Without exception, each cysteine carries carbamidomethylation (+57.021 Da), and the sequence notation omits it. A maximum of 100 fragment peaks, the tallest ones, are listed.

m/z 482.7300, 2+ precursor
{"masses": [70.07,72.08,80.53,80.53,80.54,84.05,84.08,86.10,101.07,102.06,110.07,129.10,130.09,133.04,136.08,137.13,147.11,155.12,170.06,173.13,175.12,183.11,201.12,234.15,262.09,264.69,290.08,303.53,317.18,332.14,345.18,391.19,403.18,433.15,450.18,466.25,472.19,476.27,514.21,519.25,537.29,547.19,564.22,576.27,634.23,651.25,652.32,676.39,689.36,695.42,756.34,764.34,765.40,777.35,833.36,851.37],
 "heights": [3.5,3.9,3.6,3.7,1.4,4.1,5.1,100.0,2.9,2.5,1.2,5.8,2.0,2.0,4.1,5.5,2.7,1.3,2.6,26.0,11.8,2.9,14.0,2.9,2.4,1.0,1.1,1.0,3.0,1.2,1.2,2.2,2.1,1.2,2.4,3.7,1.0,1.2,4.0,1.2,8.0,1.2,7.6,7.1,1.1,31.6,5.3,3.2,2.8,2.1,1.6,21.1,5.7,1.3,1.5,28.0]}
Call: ISLSNCDR
ID confidence: 0.99
Calculated mass: 963.4444 Da | Error: +1.1 ppm | Bond coverage: 6 of 7 | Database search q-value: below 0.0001 | Species: Schistosoma mansoni | Observed mass: 963.445 Da
Peak labels: 175.12 y1, 450.18 y3, 564.22 y4, 651.25 y5, 764.34 y6, 851.37 y7, 201.12 b2, 433.15 y3-NH3, 547.19 y4-NH3, 634.23 y5-NH3, 833.36 y7-H2O, 183.11 b2-H2O, 173.13 a2, 86.10 immonium L/I, 133.04 immonium C(cam)

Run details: The origin of the sample is Schistosoma mansoni. Experimental condition: material: esophageal fragment; time: adult, 45 days after mouse infection. Enzymatic digestion was performed using trypsin.